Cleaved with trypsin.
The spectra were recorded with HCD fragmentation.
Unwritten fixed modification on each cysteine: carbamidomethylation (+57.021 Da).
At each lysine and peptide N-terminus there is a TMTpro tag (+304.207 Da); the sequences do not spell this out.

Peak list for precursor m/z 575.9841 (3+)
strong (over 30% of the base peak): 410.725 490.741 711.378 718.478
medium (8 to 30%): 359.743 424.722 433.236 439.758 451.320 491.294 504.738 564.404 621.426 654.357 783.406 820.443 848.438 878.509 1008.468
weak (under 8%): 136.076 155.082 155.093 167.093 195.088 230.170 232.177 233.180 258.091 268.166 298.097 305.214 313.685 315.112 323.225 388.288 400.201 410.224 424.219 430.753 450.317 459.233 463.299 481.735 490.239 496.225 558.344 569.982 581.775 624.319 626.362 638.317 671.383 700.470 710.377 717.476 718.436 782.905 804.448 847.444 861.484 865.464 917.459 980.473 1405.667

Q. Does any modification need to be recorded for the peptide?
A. No, none.

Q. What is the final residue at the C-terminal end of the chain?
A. Lysine (K)

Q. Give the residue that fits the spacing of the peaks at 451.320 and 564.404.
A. Here the gap is 113.084, a match for leucine or isoleucine (L/I) with its residue mass of 113.084.

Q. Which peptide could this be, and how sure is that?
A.
  WYGHCPGLK (prob. 0.99)

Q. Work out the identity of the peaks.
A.
- 718.478: y4
- 711.378: b3
- 424.722: b4^2
- 451.320: y1
- 848.438: b4
- 504.738: b5^2
- 621.426: y3
- 359.743: y4^2
- 820.443: a4
- 564.404: y2
- 654.357: b2
- 491.294: b1
- 878.509: y5
- 439.758: y5^2
- 1008.468: b5
- 980.473: a5
- 155.082: int(PG)
- 581.775: b7^2
- 315.112: int(CPG)
- 305.214: cleaved tag
- 167.093: int(GH-28)
- 463.299: a1
- 298.097: int(HC)
- 638.317: b8^2
- 195.088: int(GH)
- 268.166: int(PGL)
- 861.484: y5-17
- 136.076: Y immonium
- 569.982: p-18^3
- 626.362: a2
- 700.470: y4-18
- 258.091: int(CP)

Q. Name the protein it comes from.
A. Pyruvate dehydrogenase E1 component subunit beta, mitochondrial (Pdhb, Q9D051), residues 165 to 173.